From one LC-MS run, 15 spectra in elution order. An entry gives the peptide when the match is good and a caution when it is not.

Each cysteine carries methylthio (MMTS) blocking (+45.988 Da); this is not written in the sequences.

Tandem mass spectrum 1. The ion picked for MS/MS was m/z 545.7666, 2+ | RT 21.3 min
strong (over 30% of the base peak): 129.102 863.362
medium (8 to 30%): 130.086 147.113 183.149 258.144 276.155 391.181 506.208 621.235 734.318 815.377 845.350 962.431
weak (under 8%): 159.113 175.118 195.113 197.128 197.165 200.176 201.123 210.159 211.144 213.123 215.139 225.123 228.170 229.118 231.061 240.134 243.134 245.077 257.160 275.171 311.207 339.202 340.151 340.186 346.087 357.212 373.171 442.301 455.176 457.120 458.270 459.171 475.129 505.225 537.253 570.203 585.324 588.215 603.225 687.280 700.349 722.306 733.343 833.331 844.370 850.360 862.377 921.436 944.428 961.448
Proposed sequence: KVEIDDDQ(deam)K (99%)
Molecular formula: C45H75N11O20
Observed mass: 1089.519 Da
Matched peaks: y1-H2O = 129.102 | y1-NH3 = 130.086 | y1 = 147.113 | a2 = 200.176 | VE-CO internal = 201.123 | b2-H2O = 210.159 | b2-NH3 = 211.144 | EI-CO internal = 215.139 | EI-H2O internal = 225.123 | b2 = 228.170 | VE internal = 229.118 | DD internal = 231.061 | EI internal = 243.134 | DQ(deam) internal = 245.077 | y2-H2O = 258.144 | y2 = 276.155 | b3-H2O = 339.202 | b3-NH3 = 340.186 | DDD internal = 346.087 | b3 = 357.212 | y3-H2O = 373.171 | y3 = 391.181 | IDDD internal = 459.171 | DDDQ(deam) internal = 475.129 | y4 = 506.208 | precursor-NH3++ = 537.253 | b5 = 585.324 | y5-H2O = 603.225 | y5 = 621.235 | b6 = 700.349 | y6 = 734.318 | b7 = 815.377 | y7-H2O = 845.350 | y7 = 863.362 | b8 = 944.428 | y8 = 962.431

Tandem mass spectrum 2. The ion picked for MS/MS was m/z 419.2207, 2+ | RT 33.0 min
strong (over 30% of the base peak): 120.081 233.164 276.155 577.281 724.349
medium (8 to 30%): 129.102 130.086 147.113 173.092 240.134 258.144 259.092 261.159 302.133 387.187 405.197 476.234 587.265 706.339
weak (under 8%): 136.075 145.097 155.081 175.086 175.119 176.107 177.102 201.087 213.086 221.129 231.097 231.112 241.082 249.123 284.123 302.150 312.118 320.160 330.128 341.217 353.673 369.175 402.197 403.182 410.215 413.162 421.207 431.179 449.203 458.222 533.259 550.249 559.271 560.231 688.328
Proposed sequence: IFTAEEK (99%)
Molecular formula: C38H60N8O13
Observed mass: 836.427 Da
Matched peaks: Imm-F = 120.081 | y1-H2O = 129.102 | y1-NH3 = 130.086 | TA-CO internal = 145.097 | y1 = 147.113 | TA-H2O internal = 155.081 | TA internal = 173.092 | AE internal = 201.087 | FT-CO internal = 221.129 | EE-CO internal = 231.097 | FT-H2O internal = 231.112 | a2 = 233.164 | EE-H2O internal = 241.082 | FT internal = 249.123 | y2-H2O = 258.144 | EE internal = 259.092 | b2 = 261.159 | y2 = 276.155 | TAE-H2O internal = 284.123 | TAE internal = 302.133 | FTA-H2O internal = 302.150 | AEE-H2O internal = 312.118 | FTA internal = 320.160 | AEE internal = 330.128 | y6-H2O++ = 353.673 | y3-H2O = 387.187 | y3 = 405.197 | precursor-H2O++ = 410.215 | TAEE internal = 431.179 | FTAE internal = 449.203 | y4-H2O = 458.222 | y4 = 476.234 | y5-H2O = 559.271 | y5 = 577.281 | y6-H2O = 706.339 | y6 = 724.349

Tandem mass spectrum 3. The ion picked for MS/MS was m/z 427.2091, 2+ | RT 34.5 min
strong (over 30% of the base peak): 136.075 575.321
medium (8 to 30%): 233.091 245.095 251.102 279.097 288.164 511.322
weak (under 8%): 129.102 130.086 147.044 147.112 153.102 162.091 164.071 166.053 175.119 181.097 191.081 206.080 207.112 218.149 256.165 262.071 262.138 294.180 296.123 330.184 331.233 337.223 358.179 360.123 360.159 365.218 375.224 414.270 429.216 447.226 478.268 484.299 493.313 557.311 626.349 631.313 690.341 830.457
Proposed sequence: YDPM(ox)IAK (99%)
Molecular formula: C38H60N8O12S
Observed mass: 852.404 Da
Matched peaks: y1-H2O = 129.102 | y1-NH3 = 130.086 | Imm-Y = 136.075 | y1 = 147.112 | y2 = 218.149 | PM(ox) internal = 245.095 | a2 = 251.102 | y5-CH4SO++ = 256.165 | b2 = 279.097 | y5++ = 288.164 | y3 = 331.233 | PM(ox)I internal = 358.179 | DPM(ox) internal = 360.123 | y4-CH4SO = 414.270 | PM(ox)IA internal = 429.216 | y4 = 478.268 | y5-CH4SO = 511.322 | y5 = 575.321 | y6-CH4SO = 626.349 | y6 = 690.341

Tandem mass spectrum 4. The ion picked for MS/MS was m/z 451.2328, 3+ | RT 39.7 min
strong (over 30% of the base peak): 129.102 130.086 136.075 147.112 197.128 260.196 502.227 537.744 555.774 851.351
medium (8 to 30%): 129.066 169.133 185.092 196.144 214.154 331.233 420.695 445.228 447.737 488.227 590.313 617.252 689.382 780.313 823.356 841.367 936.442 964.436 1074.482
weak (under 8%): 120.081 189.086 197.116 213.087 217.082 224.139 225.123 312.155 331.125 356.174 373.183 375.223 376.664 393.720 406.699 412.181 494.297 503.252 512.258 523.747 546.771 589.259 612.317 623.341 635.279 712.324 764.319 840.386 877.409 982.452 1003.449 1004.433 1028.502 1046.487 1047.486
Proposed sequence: QISERDEYALK (99%)
Molecular formula: C58H94N16O21
Observed mass: 1350.677 Da
Matched peaks: y1-H2O = 129.102 | y1-NH3 = 130.086 | Imm-Y = 136.075 | y1 = 147.112 | SE-CO internal = 189.086 | a2 = 214.154 | SE internal = 217.082 | b2-H2O = 224.139 | b2-NH3 = 225.123 | y2 = 260.196 | b3-NH3 = 312.155 | y3 = 331.233 | b6-H2O++ = 356.174 | SER internal = 373.183 | b7-H2O++ = 420.695 | precursor-H2O+++ = 445.228 | y7++ = 447.737 | y4 = 494.297 | b8-H2O++ = 502.227 | y8-H2O++ = 503.252 | y8++ = 512.258 | b9-H2O++ = 537.744 | y9-H2O++ = 546.771 | y9++ = 555.774 | y10++ = 612.317 | y5 = 623.341 | b6-NH3 = 712.324 | b7-H2O = 840.386 | b7-NH3 = 841.367 | b8-H2O = 1003.449 | b8-NH3 = 1004.433 | b9-H2O = 1074.482

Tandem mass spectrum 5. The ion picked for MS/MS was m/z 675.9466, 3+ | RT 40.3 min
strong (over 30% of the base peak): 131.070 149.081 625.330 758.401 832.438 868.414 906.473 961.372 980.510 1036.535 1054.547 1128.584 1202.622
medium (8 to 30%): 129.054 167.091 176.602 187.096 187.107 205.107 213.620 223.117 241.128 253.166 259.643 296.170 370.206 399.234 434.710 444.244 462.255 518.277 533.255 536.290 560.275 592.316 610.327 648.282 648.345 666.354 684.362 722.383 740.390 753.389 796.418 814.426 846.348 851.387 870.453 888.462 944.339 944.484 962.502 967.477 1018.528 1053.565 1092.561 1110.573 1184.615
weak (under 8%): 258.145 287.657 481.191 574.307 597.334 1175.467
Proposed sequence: LREPEQDVDS(ph)EDEQEK (98%)
Molecular formula: C78H125N22O39P
Observed mass: 2024.818 Da
Matched peaks: b2-NH3 = 253.166 | y2-H2O = 258.145 | b3 = 399.234 | b7++ = 434.710 | y8-H3PO4++ = 481.191 | y4 = 533.255 | a5 = 597.334 | b5 = 625.330 | y5 = 648.282 | b6 = 753.389 | y7-H3PO4 = 846.348 | b7-NH3 = 851.387 | b7 = 868.414 | y8-H3PO4 = 961.372 | b8 = 967.477 | y10-H3PO4 = 1175.467

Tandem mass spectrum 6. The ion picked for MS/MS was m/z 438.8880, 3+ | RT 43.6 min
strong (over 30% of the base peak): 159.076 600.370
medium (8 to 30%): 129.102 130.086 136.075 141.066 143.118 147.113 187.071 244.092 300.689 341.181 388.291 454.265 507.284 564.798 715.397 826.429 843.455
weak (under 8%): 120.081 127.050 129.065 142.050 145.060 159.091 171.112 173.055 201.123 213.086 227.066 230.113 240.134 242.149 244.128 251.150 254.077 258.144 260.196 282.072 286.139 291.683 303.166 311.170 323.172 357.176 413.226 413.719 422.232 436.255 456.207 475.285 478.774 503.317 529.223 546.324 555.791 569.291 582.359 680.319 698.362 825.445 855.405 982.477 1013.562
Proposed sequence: DAN(deam)GLQDPDKLK (99%)
Molecular formula: C55H91N15O22
Observed mass: 1313.642 Da
Matched peaks: y1-H2O = 129.102 | y1-NH3 = 130.086 | GL-CO internal = 143.118 | N(deam)G-CO internal = 145.060 | y1 = 147.113 | a2 = 159.076 | GL internal = 171.112 | N(deam)G internal = 173.055 | b2 = 187.071 | DP internal = 213.086 | LQ internal = 242.149 | QD internal = 244.092 | DK internal = 244.128 | y2 = 260.196 | N(deam)GL internal = 286.139 | y5-H2O++ = 291.683 | y5++ = 300.689 | PDK internal = 341.181 | LQD internal = 357.176 | y3 = 388.291 | y7-H2O++ = 413.226 | y7-NH3++ = 413.719 | y7++ = 422.232 | PDKL internal = 454.265 | DPDK internal = 456.207 | y8++ = 478.774 | y4 = 503.317 | y9++ = 507.284 | y10-H2O++ = 555.791 | y10++ = 564.798 | y5-H2O = 582.359 | y5 = 600.370 | y6 = 715.397 | y7-H2O = 825.445 | y7-NH3 = 826.429 | y7 = 843.455 | y9 = 1013.562

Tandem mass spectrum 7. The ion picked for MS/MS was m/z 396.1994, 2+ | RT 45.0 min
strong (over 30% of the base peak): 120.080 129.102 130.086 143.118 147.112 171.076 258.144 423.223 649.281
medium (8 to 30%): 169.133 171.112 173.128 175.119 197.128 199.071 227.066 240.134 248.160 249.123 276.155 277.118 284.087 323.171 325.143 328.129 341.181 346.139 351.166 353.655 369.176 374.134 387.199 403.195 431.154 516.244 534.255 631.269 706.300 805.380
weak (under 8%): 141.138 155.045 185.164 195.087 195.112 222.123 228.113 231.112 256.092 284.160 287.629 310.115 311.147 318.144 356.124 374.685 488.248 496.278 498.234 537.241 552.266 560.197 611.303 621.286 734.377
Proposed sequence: GLS(-h2o)EFEK (90%)
Molecular formula: C36H54N8O12
Observed mass: 790.384 Da
Matched peaks: Imm-F = 120.080 | y1-H2O = 129.102 | y1-NH3 = 130.086 | a2 = 143.118 | y1 = 147.112 | S(-h2o)E-CO internal = 171.076 | b2 = 171.112 | S(-h2o)E internal = 199.071 | b3-H2O = 222.123 | b3 = 240.134 | EF-CO internal = 249.123 | y2-H2O = 258.144 | y2 = 276.155 | EF internal = 277.118 | y5++ = 311.147 | S(-h2o)EF-H2O internal = 328.129 | a4 = 341.181 | S(-h2o)EF internal = 346.139 | b4-H2O = 351.166 | b4 = 369.176 | y3 = 423.223 | a5 = 488.248 | b5-H2O = 498.234 | b5 = 516.244 | y4-H2O = 534.255 | y4 = 552.266 | y5 = 621.286 | y6 = 734.377

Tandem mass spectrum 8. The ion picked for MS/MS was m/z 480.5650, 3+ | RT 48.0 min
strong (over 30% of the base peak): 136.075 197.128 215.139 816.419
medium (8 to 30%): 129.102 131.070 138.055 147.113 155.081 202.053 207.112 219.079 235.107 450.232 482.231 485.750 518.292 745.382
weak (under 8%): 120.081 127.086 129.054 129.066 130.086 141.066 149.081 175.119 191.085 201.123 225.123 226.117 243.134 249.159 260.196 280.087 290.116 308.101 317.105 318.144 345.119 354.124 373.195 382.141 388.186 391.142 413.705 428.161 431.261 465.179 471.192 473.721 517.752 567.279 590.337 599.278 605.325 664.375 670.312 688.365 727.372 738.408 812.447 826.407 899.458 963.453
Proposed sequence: ELYAM(ox)AGT(-h2o)SSGNLK (85%)
Molecular formula: C61H98N16O22S
Observed mass: 1438.673 Da
Matched peaks: AG internal = 129.066 | y1-H2O = 129.102 | y1-NH3 = 130.086 | Imm-Y = 136.075 | GT(-h2o) internal = 141.066 | y1 = 147.113 | AM(ox)-CO internal = 191.085 | YA-CO internal = 207.112 | a2 = 215.139 | AM(ox) internal = 219.079 | b2-H2O = 225.123 | YA internal = 235.107 | b2 = 243.134 | y2 = 260.196 | AM(ox)A internal = 290.116 | y8++ = 373.195 | YAM(ox) internal = 382.141 | b3-H2O = 388.186 | y4 = 431.261 | y10-CH4SO++ = 450.232 | y10-NH3++ = 473.721 | y10++ = 482.231 | y11-CH4SO++ = 485.750 | y11++ = 517.752 | y5 = 518.292 | y12-CH4SO++ = 567.279 | y12++ = 599.278 | y6 = 605.325 | y7 = 688.365 | y8-H2O = 727.372 | y8 = 745.382 | y9 = 816.419 | y10-CH4SO = 899.458 | y10 = 963.453

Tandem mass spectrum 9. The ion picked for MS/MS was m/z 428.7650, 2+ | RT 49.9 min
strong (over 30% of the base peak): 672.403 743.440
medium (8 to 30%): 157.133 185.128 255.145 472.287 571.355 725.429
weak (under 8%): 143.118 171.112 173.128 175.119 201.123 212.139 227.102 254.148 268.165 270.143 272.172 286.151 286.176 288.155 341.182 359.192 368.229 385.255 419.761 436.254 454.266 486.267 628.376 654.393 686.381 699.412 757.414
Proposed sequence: LATT(-h2o)LSLR (50%); or LATTLS(-h2o)LR (35%)
Same sequence; the site is what is uncertain.
Observed mass: 855.515 Da
Matched peaks for the first candidate: a2 = 157.133 | LS-CO internal = 173.128 | y1 = 175.119 | b2 = 185.128 | LS internal = 201.123 | b3-H2O = 268.165 | b3 = 286.176 | precursor-H2O++ = 419.761 | y5 = 571.355 | y6-H2O = 654.393 | y6 = 672.403 | y7-H2O = 725.429 | y7 = 743.440

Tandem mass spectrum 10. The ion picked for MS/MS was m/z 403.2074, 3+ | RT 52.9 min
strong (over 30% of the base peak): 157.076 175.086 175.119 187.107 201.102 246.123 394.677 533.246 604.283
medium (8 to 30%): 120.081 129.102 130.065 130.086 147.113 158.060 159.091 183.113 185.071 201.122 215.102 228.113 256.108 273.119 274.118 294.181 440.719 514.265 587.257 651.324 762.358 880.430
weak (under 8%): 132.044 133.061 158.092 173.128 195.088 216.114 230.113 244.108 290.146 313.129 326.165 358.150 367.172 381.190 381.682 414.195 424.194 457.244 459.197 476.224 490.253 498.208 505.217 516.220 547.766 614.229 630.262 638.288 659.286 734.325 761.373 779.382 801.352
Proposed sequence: LDVTQHGYFK (99%)
Molecular formula: C56H82N14O16
Observed mass: 1206.600 Da
Matched peaks: Imm-F = 120.081 | y1-H2O = 129.102 | y1-NH3 = 130.086 | y1 = 147.113 | a2 = 201.122 | y2 = 294.181 | y5++ = 326.165 | y6-NH3++ = 381.682 | y7++ = 440.719 | y3 = 457.244 | y8++ = 490.253 | y4 = 514.265 | y9++ = 547.766 | y5 = 651.324 | y6-NH3 = 762.358 | y6 = 779.382 | y7 = 880.430

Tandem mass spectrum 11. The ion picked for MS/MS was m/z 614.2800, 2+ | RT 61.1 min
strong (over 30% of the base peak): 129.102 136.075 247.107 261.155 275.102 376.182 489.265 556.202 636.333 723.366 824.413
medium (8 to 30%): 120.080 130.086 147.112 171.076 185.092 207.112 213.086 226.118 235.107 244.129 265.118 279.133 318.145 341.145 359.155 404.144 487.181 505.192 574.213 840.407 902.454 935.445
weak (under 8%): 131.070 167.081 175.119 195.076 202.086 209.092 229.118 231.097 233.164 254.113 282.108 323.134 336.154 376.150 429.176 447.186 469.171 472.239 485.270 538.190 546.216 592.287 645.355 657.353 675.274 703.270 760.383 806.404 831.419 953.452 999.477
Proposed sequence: E(-h2o)YETSFIDNK (80%); or EYE(-h2o)TSFIDNK (5%)
Same sequence; the site is what is uncertain.
Observed mass: 1226.545 Da
Matched peaks for the first candidate: Imm-F = 120.080 | y1-H2O = 129.102 | y1-NH3 = 130.086 | Imm-Y = 136.075 | y1 = 147.112 | SF-CO internal = 207.112 | ET-H2O internal = 213.086 | ID internal = 229.118 | ET internal = 231.097 | SF internal = 235.107 | y2-NH3 = 244.129 | a2 = 247.107 | y2 = 261.155 | b2 = 275.102 | TSF-H2O internal = 318.145 | TSF internal = 336.154 | y3-NH3 = 359.155 | a3 = 376.150 | y3 = 376.182 | b3 = 404.144 | y4-NH3 = 472.239 | b4-H2O = 487.181 | y4 = 489.265 | b4 = 505.192 | b5-H2O = 574.213 | y5 = 636.333 | y6 = 723.366 | y7-H2O = 806.404 | y7 = 824.413 | y8-H2O = 935.445 | y8 = 953.452

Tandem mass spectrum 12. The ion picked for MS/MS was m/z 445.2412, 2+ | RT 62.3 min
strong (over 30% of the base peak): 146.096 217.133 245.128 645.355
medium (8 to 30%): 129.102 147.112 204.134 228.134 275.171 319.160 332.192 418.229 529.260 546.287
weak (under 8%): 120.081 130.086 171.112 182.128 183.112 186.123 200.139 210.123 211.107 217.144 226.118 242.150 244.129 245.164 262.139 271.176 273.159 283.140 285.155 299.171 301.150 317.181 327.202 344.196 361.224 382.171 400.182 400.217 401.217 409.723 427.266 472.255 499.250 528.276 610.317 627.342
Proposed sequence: (+26)-AFVQVGDK (80%)
Observed mass: 888.468 Da
Matched peaks: Imm-F = 120.081 | y1-H2O = 129.102 | y1-NH3 = 130.086 | y1 = 147.112 | VQ-CO internal = 200.139 | a2 = 217.133 | VQ internal = 228.134 | y2-H2O = 244.129 | b2 = 245.128 | y2 = 262.139 | QVG internal = 285.155 | y3-H2O = 301.150 | y3 = 319.160 | VQV internal = 327.202 | b3 = 344.196 | QVGD internal = 400.182 | y4-H2O = 400.217 | y4 = 418.229 | b4 = 472.255 | y5-H2O = 528.276 | y5-NH3 = 529.260 | y5 = 546.287 | y6-H2O = 627.342 | y6 = 645.355

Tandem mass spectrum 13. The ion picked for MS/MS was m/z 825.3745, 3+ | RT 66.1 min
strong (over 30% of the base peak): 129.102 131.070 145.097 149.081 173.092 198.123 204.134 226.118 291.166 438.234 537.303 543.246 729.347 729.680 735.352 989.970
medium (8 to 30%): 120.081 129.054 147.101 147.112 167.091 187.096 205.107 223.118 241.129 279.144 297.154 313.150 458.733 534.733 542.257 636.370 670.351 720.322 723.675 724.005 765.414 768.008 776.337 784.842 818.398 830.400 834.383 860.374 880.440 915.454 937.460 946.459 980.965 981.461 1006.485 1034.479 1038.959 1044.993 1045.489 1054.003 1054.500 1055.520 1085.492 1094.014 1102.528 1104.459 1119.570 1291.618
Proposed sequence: TAPQSTQKENGDLS(ph)GDEVVFSGK (98%)
Molecular formula: C100H161N28O43P
Observed mass: 2473.102 Da
Matched peaks: Imm-F = 120.081 | y1-H2O = 129.102 | a2 = 145.097 | y1 = 147.112 | b2 = 173.092 | PQ-CO internal = 198.123 | y2 = 204.134 | PQ internal = 226.118 | y3 = 291.166 | APQ internal = 297.154 | PQS internal = 313.150 | y4 = 438.234 | y5 = 537.303 | PQSTQ internal = 542.257 | y6 = 636.370 | PQSTQK internal = 670.351 | y7 = 765.414 | y21+++ = 768.008 | y8 = 880.440 | y9 = 937.460 | y18-H3PO4++ = 946.459 | y19-H3PO4++ = 989.970 | y10-H3PO4 = 1006.485 | y19++ = 1038.959 | y20-H3PO4++ = 1054.003 | y20-H3PO4++ isotope = 1054.500 | y21-H3PO4++ = 1102.528 | y10 = 1104.459 | y11-H3PO4 = 1119.570 | y13-H3PO4 = 1291.618

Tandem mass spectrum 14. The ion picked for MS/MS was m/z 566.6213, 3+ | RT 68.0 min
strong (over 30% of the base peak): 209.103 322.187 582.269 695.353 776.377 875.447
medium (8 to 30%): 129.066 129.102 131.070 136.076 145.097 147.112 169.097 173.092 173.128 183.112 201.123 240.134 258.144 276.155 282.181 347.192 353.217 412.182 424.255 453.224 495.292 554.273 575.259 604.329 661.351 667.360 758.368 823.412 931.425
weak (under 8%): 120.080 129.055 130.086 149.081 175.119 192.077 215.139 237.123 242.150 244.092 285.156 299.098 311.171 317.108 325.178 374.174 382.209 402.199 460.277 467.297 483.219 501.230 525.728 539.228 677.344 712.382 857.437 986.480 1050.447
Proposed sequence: AHLMEIQVN(deam)GGSIAEK (90%)
Molecular formula: C72H120N20O25S
Observed mass: 1696.842 Da
Matched peaks: y1-H2O = 129.102 | y1-NH3 = 130.086 | y1 = 147.112 | SI-CO internal = 173.128 | SI-H2O internal = 183.112 | SI internal = 201.123 | b2 = 209.103 | IQ internal = 242.150 | y2-H2O = 258.144 | y2 = 276.155 | N(deam)GGS internal = 317.108 | b3 = 322.187 | y3 = 347.192 | LME internal = 374.174 | b4 = 453.224 | y4 = 460.277 | a5 = 554.273 | b5 = 582.269 | y6 = 604.329 | y7 = 661.351 | a6 = 667.360 | b6-H2O = 677.344 | b6 = 695.353 | y8-H2O = 758.368 | y8 = 776.377 | b7 = 823.412 | y9-H2O = 857.437 | y9 = 875.447 | y10-NH3 = 986.480

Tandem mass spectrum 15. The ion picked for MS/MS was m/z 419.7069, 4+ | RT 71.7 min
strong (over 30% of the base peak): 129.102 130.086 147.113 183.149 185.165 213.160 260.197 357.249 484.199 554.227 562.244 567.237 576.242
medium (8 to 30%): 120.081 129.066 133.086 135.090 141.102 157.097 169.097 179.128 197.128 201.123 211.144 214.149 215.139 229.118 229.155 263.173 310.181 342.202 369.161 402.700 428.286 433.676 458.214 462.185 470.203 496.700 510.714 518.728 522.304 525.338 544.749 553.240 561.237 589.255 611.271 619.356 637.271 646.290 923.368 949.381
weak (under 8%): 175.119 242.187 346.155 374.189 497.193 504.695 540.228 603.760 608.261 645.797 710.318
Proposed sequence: IVEIDEETPSPAPLK with a calcium ion in place of two protons (+37.947 Da) (unlocalised) (90%)
Observed mass: 1674.798 Da
Matched peaks: y1-H2O = 129.102 | y1-NH3 = 130.086 | y1 = 147.113 | y3++ = 179.128 | a2 = 185.165 | b2 = 213.160 | y2-H2O = 242.187 | y2 = 260.197 | y5++ = 263.173 | b3 = 342.202 | y3 = 357.249 | y4 = 428.286 | y5 = 525.338 | b5 = 608.261 | y11++ = 611.271 | b8-H2O = 949.381

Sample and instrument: Sample source (organism): Marchantia polymorpha. Protein cleavage by trypsin. Spectra were acquired by HCD fragmentation; the instrument was Orbitrap Exploris 480.